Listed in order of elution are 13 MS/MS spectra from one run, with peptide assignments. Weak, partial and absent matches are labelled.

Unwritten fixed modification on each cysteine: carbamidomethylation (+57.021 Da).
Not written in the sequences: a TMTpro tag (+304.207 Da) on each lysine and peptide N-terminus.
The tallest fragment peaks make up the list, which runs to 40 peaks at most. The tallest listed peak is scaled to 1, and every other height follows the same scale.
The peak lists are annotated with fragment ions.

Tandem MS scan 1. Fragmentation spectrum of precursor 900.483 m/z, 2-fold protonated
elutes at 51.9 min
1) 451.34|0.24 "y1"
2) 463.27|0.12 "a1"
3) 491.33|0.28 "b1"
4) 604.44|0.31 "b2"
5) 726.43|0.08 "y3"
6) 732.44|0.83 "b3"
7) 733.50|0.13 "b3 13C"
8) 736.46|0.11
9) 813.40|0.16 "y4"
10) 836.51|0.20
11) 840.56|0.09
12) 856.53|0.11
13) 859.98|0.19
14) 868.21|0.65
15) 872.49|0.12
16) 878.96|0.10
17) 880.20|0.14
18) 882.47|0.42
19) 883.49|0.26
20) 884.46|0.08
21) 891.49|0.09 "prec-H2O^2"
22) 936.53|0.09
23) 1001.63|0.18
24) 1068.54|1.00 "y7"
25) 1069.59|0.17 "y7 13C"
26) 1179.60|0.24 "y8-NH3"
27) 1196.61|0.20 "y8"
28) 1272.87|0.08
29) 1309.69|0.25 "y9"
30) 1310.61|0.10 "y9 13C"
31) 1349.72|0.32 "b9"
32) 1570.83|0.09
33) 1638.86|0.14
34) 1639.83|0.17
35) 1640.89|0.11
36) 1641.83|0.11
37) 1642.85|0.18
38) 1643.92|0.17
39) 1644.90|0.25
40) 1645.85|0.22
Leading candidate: WIQPSASCDK, secure
Mods: only the fixed ones | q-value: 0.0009 | Order not shown by the fragments: P4-A6, C8-D9

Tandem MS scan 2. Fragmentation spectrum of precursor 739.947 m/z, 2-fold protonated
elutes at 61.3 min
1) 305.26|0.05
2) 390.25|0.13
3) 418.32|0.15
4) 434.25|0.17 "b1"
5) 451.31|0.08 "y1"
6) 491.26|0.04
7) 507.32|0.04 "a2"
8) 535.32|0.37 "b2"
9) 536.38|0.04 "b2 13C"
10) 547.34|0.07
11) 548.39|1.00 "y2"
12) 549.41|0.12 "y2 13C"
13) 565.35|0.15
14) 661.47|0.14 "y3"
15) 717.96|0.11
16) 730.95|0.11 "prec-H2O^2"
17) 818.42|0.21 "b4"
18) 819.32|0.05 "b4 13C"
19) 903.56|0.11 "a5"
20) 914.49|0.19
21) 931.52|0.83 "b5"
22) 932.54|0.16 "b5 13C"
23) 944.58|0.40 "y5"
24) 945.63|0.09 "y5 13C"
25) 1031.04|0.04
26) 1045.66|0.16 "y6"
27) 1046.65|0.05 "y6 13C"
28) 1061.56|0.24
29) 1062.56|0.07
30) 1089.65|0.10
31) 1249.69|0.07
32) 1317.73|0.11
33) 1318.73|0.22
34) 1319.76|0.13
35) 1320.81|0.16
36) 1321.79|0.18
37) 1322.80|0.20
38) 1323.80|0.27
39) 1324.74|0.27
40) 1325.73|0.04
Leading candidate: ETPWLPK, secure
Mods: only the fixed ones | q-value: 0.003 | Order not shown by the fragments: P3-W4

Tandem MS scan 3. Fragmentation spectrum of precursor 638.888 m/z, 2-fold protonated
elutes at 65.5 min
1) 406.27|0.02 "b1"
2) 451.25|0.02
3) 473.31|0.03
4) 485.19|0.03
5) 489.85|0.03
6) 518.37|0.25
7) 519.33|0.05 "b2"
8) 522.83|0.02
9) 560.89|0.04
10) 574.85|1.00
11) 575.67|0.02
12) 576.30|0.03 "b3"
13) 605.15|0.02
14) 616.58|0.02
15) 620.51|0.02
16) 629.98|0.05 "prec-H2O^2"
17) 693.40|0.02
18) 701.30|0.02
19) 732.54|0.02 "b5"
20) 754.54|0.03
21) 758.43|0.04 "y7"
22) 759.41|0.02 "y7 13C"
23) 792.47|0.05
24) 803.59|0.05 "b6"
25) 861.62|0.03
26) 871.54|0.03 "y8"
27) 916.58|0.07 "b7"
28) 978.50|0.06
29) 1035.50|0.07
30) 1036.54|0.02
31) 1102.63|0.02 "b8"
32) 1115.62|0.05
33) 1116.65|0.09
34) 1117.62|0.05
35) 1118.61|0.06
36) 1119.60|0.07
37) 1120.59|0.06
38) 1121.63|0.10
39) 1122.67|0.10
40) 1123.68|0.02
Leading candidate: TIGGVALWR, probable
Mods: only the fixed ones | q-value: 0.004 | Order not shown by the fragments: G4-V5

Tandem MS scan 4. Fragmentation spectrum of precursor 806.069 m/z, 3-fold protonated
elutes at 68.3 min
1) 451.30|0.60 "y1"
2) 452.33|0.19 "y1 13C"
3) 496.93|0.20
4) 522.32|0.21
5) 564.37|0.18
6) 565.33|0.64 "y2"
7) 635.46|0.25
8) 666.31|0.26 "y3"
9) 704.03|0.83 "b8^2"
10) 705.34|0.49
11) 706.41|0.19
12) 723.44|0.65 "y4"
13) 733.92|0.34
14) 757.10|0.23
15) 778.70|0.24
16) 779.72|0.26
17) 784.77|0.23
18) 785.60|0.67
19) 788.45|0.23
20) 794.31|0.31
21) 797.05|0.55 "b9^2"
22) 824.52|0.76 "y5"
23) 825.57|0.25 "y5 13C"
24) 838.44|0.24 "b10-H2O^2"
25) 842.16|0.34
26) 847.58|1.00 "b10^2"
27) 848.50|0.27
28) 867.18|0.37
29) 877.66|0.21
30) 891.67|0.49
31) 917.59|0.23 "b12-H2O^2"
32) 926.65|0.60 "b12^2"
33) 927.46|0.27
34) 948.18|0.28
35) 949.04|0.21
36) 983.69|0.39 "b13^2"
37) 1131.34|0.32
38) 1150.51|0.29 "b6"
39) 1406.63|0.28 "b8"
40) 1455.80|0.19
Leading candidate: EM(+15.99)QYFMQQWTGTNK, favoured or EMQYFM(+15.99)QQWTGTNK, outside chance

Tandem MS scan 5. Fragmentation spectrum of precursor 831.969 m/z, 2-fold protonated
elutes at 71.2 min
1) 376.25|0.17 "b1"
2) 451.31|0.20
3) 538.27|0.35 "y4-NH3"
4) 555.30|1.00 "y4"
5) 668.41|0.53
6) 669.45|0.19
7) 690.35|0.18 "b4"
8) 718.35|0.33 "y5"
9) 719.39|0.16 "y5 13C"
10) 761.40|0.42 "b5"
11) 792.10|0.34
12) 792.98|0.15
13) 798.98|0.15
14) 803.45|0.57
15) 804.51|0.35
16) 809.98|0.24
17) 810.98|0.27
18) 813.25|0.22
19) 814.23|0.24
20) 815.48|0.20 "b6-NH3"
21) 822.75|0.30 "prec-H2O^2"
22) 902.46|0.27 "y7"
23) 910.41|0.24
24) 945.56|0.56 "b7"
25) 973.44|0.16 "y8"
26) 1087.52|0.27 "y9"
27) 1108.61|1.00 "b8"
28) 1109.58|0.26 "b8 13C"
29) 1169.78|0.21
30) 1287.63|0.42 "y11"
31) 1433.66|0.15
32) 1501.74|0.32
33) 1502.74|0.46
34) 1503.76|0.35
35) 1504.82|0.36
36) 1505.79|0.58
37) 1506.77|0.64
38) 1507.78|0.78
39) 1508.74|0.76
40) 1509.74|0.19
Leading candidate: ASLNAALYPPWR, secure
Mods: only the fixed ones | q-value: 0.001 | Order not shown by the fragments: S2-L3, A6-L7, P9-R12

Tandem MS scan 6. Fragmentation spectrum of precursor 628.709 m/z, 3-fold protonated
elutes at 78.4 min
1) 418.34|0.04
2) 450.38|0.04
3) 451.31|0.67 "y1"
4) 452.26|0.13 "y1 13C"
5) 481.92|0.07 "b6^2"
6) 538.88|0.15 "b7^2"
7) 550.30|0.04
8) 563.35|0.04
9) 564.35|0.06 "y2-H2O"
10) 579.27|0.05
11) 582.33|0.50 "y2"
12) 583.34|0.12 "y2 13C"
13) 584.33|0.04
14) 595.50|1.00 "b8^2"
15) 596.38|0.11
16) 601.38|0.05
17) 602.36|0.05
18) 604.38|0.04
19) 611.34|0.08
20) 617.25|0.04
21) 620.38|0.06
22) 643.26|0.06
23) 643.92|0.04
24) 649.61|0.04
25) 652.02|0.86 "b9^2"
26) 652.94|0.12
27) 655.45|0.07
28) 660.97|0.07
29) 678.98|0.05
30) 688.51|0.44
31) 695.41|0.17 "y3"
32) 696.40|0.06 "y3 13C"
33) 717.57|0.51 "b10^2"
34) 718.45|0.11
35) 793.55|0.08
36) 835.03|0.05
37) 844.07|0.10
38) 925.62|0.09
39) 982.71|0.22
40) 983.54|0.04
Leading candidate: SQISELNLLMK, probable
Mods: only the fixed ones | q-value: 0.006 | Order not shown by the fragments: S1-L6

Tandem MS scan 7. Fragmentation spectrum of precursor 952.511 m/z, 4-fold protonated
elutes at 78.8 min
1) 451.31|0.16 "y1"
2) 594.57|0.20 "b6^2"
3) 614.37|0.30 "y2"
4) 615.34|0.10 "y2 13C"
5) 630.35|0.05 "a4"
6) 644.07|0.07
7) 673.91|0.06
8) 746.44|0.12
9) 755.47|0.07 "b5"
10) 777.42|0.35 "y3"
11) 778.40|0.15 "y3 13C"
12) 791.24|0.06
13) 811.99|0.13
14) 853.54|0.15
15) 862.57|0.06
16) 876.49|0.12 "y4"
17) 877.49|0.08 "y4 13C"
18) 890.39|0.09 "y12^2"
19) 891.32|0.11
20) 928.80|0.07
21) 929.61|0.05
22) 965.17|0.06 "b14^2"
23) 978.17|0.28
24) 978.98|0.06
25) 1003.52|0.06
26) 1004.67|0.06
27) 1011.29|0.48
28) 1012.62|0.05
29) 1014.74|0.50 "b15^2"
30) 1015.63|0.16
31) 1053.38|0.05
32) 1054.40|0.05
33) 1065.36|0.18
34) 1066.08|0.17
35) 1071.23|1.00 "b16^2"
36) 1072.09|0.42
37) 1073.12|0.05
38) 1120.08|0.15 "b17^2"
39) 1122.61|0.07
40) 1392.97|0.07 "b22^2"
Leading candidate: AQGPPKPNTDEGGAVLPSCADLFVYYK, probable
Mods: only the fixed ones | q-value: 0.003 | Order not shown by the fragments: A1-P5, P7-A14, S18-L22

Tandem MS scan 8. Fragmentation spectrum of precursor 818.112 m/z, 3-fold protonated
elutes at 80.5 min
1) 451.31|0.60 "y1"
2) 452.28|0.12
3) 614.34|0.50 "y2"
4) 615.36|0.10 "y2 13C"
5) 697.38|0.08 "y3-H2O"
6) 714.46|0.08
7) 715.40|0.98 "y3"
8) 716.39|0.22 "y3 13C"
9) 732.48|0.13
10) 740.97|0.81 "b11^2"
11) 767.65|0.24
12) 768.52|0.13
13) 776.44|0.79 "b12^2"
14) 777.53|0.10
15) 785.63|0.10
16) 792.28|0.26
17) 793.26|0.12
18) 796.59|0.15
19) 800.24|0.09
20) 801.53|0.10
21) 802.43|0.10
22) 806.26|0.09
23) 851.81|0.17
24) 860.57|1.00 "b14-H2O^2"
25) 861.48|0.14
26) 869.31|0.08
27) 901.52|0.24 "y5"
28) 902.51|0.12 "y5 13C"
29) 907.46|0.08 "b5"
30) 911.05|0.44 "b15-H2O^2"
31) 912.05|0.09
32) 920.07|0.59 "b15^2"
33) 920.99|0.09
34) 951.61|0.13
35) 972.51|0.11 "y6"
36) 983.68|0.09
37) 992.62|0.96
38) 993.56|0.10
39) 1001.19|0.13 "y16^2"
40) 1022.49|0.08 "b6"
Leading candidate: FNLIDDSSGNLASVTYK, secure
Mods: only the fixed ones | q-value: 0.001 | Order not shown by the fragments: N2-D5, S7-L11, S13-V14

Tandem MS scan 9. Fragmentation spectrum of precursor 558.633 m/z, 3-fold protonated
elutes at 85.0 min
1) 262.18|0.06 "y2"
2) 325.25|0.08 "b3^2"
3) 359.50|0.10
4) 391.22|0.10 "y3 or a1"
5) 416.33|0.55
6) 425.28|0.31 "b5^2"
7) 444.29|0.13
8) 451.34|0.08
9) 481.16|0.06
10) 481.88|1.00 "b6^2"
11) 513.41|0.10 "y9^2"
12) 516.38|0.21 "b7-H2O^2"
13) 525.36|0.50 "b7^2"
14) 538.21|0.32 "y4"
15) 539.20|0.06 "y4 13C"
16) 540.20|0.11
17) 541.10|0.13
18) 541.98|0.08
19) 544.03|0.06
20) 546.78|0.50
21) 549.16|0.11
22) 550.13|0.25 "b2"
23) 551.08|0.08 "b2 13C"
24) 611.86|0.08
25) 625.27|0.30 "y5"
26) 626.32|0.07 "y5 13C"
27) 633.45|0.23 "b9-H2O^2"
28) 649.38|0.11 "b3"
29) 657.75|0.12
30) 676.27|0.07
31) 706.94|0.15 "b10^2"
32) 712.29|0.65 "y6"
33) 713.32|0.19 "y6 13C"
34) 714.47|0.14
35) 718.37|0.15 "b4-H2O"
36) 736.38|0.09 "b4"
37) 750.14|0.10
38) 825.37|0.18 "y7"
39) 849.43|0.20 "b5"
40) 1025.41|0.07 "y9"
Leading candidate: NMVSILSSFESR, secure
Mods: only the fixed ones | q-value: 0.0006 | Order not shown by the fragments: N1-M2, F9-E10, S11-R12

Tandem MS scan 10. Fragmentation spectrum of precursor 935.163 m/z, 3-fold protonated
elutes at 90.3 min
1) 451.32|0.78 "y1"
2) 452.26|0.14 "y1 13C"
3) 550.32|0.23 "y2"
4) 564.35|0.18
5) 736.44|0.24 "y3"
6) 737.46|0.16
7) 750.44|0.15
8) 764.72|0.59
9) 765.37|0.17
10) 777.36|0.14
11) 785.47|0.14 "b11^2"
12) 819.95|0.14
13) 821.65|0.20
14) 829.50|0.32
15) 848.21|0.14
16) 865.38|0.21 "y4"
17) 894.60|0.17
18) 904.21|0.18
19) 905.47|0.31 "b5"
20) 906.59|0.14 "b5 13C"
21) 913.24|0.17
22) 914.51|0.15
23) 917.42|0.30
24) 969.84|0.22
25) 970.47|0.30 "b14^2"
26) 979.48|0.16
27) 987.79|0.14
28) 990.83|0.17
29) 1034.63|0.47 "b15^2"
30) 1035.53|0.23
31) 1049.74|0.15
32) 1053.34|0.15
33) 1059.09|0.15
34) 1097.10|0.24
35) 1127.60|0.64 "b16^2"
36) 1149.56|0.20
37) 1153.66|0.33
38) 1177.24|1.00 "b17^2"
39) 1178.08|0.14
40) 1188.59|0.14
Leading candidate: NPEFIFACSQAQQLEWVK, probable
Mods: only the fixed ones | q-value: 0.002 | Order not shown by the fragments: N1-I5, F6-A11, Q12-L14

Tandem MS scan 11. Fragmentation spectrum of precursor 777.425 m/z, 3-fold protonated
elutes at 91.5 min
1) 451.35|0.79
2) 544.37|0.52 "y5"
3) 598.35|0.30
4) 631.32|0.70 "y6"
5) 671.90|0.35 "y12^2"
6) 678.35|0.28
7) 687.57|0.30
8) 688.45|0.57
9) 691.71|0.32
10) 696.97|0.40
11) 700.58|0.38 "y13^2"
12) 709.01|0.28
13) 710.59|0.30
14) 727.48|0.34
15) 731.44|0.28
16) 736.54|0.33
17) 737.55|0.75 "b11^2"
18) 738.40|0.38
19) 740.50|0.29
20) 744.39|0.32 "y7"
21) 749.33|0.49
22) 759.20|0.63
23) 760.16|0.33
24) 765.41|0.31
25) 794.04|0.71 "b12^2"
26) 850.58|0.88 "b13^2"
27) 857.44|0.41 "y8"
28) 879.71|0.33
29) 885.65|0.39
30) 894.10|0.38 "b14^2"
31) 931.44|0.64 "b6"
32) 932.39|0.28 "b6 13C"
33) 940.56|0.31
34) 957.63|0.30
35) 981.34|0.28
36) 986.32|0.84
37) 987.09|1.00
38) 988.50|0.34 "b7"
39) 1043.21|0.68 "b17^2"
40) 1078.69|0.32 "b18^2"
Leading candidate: QLAAGWGPCEVLLSNALAR, probable
Mods: only the fixed ones | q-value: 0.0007 | Order not shown by the fragments: Q1-W6, P8-V11, N15-L17

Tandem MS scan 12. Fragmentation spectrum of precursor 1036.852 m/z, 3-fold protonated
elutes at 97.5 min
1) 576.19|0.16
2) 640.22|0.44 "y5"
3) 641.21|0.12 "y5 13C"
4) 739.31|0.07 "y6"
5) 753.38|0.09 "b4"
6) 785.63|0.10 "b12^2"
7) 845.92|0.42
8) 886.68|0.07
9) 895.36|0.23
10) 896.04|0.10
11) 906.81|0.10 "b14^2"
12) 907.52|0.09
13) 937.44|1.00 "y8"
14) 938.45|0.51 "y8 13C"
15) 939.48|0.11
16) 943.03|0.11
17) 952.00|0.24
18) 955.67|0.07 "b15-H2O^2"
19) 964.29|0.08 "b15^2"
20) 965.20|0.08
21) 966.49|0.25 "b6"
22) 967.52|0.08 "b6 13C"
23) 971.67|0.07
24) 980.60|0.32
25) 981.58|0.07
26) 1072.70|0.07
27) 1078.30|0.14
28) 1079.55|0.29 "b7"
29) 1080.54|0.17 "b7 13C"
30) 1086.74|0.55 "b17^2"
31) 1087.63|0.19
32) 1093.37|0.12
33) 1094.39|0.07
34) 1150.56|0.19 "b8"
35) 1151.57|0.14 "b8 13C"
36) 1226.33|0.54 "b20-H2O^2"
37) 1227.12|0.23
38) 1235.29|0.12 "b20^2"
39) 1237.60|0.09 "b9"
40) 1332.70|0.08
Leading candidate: TTFVNVIASGQFNEDMIPTVGFNM(+15.99)R, probable
Mods: oxidation on M24 | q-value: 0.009 | Order not shown by the fragments: T1-V4, N5-V6, G10-F12, N13-E14, M16-I17, P18-T19, G21-R25

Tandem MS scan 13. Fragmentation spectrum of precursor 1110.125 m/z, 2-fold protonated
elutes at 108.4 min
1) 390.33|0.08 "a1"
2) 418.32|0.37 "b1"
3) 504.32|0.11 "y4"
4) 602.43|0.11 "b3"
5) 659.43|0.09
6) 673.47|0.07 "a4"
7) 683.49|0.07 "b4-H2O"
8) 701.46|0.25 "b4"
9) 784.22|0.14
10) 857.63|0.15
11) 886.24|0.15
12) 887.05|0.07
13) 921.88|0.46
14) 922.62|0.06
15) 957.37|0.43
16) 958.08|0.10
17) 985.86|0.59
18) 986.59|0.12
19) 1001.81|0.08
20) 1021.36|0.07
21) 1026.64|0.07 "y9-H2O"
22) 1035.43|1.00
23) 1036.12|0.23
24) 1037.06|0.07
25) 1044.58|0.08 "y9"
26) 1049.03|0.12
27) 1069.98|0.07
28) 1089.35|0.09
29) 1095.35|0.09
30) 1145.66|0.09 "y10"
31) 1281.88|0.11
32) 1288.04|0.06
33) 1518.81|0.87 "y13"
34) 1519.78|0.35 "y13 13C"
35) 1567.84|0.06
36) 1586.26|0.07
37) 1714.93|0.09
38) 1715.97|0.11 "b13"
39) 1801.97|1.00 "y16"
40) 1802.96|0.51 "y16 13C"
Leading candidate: LPSVPFETIQALDVVMR, probable
Mods: only the fixed ones | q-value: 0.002 | Order not shown by the fragments: P2-S3, P5-E7, I9-D13, V14-R17

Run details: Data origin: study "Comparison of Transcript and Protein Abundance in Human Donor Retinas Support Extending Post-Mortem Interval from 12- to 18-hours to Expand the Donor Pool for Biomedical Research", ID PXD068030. The biological source of the sample is Homo sapiens. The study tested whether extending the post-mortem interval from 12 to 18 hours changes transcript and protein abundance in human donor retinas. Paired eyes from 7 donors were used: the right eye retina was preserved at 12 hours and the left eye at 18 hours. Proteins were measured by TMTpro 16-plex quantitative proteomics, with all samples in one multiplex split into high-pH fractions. Digest: trypsin. Instrument = Orbitrap Eclipse; fragmentation = CID. Fragment tolerance: 0.5 m/z.